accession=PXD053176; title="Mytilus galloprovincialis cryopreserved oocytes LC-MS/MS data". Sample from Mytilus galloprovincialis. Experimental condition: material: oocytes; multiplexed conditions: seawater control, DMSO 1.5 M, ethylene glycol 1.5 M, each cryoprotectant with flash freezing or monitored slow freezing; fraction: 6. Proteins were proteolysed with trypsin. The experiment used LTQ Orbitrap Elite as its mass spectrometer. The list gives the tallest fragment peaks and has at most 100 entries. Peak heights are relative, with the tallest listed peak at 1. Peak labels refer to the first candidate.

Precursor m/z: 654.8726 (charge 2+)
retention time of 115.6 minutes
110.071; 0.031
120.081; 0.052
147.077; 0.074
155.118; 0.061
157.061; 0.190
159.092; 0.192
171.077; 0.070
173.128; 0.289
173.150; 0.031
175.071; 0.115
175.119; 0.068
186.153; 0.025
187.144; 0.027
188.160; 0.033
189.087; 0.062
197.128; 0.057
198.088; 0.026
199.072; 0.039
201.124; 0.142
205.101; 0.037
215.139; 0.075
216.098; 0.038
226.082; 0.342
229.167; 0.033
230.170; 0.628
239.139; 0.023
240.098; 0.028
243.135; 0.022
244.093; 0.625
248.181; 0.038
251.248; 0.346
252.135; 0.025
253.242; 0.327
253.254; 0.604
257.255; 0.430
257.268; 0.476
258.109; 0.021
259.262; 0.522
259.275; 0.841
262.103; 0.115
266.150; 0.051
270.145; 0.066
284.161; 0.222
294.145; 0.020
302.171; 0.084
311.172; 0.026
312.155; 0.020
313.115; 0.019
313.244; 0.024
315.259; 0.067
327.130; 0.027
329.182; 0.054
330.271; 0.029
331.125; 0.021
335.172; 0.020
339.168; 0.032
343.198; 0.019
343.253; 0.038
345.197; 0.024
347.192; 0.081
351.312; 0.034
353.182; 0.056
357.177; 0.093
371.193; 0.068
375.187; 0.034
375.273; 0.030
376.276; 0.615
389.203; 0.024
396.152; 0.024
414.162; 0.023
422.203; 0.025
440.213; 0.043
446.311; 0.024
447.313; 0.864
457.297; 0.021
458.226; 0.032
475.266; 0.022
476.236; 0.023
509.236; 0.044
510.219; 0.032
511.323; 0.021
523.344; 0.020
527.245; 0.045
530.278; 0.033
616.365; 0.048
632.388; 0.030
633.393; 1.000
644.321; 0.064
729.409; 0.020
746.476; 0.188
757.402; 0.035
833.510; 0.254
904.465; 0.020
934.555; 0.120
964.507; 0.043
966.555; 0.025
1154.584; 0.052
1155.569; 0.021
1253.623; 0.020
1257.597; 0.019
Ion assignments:
376.276: y1+ +K[TMT6plex]
447.313: y2+ +A
633.393: y3+ +W
746.476: y4+ +I
833.510: y5+ +S
934.555: y6+ +T
175.071: b2+ +SS
262.103: b3+ +S
375.187: b4+ +L
476.236: b5+ +T
616.365: y3-NH3+
157.061: b2-H2O+
244.093: b3-H2O+
357.177: b4-H2O+
458.226: b5-H2O+
147.077: a2+
347.192: a4+
284.161: internal-SLT-H2O
302.171: internal-SLT
389.203: internal-SSLT
159.092: imm(W)
230.170: whole tag
Possible identities: {"SSSLTSIWAK[TMT6plex]": 0.99}
Monoisotopic mass: 1307.7288 Da; Mass error: +1.4 ppm; Intensity explained: 46%; Backbone bonds with an ion: 8 of 9; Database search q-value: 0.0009; Species: Mytilus galloprovincialis; Precursor neutral mass: 1307.731 Da